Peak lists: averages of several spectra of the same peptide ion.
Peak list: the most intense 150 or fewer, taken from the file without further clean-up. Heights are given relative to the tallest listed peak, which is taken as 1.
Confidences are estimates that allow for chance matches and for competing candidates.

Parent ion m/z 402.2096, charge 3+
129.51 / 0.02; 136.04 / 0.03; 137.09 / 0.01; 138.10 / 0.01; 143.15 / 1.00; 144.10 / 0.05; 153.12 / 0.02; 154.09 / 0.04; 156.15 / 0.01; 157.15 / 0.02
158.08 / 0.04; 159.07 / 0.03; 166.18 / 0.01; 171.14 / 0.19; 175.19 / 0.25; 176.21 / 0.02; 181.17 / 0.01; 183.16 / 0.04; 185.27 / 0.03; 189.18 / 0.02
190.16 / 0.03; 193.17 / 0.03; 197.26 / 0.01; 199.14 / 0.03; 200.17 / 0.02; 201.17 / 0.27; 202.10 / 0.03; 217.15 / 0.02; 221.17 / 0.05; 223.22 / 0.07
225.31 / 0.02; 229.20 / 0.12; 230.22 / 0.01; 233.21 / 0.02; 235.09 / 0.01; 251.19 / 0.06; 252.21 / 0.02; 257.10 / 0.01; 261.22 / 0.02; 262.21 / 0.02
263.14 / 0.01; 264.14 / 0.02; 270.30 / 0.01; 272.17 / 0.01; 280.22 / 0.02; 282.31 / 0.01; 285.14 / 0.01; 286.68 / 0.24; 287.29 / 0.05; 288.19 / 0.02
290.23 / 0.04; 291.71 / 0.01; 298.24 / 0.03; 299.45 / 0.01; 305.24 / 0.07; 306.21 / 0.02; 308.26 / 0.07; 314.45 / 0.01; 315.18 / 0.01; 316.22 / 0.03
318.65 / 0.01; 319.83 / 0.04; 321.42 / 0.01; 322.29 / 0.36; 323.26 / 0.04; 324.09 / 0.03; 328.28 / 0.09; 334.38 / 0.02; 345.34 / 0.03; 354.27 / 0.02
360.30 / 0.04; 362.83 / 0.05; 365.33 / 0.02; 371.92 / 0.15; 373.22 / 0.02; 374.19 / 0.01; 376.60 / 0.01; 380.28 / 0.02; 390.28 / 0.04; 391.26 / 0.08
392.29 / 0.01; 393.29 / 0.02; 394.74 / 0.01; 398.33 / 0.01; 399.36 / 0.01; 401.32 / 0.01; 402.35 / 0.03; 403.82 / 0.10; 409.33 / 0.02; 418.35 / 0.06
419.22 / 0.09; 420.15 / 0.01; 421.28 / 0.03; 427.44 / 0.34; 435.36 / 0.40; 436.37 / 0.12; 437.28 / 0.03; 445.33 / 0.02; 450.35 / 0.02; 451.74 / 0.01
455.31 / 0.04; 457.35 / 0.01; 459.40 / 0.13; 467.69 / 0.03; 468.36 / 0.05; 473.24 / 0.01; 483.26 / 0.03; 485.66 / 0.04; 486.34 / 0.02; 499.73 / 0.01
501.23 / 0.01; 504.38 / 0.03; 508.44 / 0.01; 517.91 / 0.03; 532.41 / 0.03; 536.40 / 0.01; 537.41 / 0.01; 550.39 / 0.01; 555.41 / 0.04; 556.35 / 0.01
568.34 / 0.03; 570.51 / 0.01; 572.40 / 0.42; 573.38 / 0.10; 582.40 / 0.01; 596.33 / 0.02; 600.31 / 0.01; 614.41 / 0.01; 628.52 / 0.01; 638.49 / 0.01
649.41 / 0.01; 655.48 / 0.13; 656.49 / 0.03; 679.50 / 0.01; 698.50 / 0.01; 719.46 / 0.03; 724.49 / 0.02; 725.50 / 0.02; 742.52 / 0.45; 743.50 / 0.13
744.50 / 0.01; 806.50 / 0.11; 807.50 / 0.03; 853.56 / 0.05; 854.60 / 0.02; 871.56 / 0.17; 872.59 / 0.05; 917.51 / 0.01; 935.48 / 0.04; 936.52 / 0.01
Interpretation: GLVESM[+15.9949]HIFR
Conf.: near certain, 99%
Next best: none found
Formula: C53H85N15O15S | Calculated monoisotopic mass: 1203.6070 Da | Intensity explained: 43% | Backbone bonds with an ion: 8 of 9 | Order taken from the database: G1-L2
Assigned peaks: 175.19 -> y1; 322.29 -> y2; 435.36 -> y3; 572.40 -> y4; 286.68 -> y4^2; 719.46 -> y5; 360.30 -> y5^2; 806.50 -> y6; 935.48 -> y7; 517.91 -> y8^2; 171.14 -> b2; 305.24 -> y2-NH3; 418.35 -> y3-NH3; 555.41 -> y4-NH3; 459.40 -> y7-H2O^2; 143.15 -> a2; 436.37 -> y3 isotope; 556.35 -> y4-NH3 isotope; 573.38 -> y4 isotope; 807.50 -> y6 isotope; 936.52 -> y7 isotope

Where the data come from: Derived from Zea mays. The technique used to fragment the peptides was HCD. Fragment m/z values are accurate only to about 0.5.